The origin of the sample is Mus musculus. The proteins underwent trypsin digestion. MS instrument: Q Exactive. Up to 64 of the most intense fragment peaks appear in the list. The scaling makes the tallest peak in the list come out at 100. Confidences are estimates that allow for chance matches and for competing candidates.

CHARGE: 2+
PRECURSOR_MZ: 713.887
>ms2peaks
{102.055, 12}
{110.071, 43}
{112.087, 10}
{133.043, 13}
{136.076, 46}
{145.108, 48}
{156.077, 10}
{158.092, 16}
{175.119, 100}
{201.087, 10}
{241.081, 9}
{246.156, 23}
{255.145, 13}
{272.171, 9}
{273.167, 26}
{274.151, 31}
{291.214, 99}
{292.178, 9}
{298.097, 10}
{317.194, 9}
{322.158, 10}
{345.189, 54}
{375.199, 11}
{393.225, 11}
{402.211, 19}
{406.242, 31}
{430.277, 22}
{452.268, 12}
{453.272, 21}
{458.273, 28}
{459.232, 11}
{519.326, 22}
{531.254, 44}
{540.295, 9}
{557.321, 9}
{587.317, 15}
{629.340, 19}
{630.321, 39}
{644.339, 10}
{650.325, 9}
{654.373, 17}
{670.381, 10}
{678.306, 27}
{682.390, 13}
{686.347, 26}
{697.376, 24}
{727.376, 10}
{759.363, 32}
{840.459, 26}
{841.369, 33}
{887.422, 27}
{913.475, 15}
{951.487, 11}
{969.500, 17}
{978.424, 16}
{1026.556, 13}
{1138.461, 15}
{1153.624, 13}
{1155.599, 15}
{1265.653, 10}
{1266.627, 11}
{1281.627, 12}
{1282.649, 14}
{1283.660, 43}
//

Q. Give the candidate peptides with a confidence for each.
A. (+144.10)-EAIEGTYIDK(+144.10)
Probability correct: 99%

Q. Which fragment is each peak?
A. 102.055 = imm. E, 136.076 = imm. Y, 145.108 = intact tag, 246.156 = a1, 274.151 = b1, 291.214 = y1, 317.194 = a2, 345.189 = b2, 406.242 = y2, 430.277 = a3, 458.273 = b3, 519.326 = y3, 587.317 = b4, 644.339 = b5, 682.390 = y4, 727.376 = b6-H2O, 840.459 = y6, 951.487 = y7-H2O, 969.500 = y7, 1153.624 = y9